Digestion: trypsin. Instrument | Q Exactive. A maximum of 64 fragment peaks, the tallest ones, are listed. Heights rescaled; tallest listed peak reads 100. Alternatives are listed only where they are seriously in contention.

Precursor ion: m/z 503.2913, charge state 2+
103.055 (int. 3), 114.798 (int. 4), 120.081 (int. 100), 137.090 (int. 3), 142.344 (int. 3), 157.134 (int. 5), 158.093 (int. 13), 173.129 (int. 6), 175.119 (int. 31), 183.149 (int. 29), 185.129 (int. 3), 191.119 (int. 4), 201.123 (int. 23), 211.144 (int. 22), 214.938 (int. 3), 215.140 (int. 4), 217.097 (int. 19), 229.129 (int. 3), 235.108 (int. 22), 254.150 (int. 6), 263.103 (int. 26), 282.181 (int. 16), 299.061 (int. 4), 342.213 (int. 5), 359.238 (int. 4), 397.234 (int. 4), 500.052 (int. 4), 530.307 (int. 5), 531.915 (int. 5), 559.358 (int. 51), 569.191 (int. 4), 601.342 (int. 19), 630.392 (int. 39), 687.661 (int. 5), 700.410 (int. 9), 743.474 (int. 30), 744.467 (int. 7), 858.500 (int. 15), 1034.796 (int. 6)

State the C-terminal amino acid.
R, that is, arginine.

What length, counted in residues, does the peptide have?
A total of 9 residues.

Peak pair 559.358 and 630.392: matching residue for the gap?
The two peaks differ by 71.034; this matches alanine (A), residue mass 71.037.

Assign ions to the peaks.
mz,ion
175.12,y1
359.24,y3
559.36,y5
630.39,y6
743.47,y7
858.50,y8
263.10,b2
158.09,y1-17
229.13,y2-17
342.21,y3-17
235.11,a2
157.13,internal LA-28
173.13,internal SI-28
185.13,internal LA
201.12,internal SI
120.08,immonium F

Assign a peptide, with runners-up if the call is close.
FDLASILAR [high, 99%]

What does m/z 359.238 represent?
The signal at m/z 359.238 corresponds to y3, namely the last 3 residues (LAR), charge 1+.

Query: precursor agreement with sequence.
Calc. m/z 503.2900, error +2.5 ppm.

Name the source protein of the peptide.
Alpha-amylase (TPE_0757, S5ZYS2, Treponema pedis), residues 356 to 364.

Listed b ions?
b2.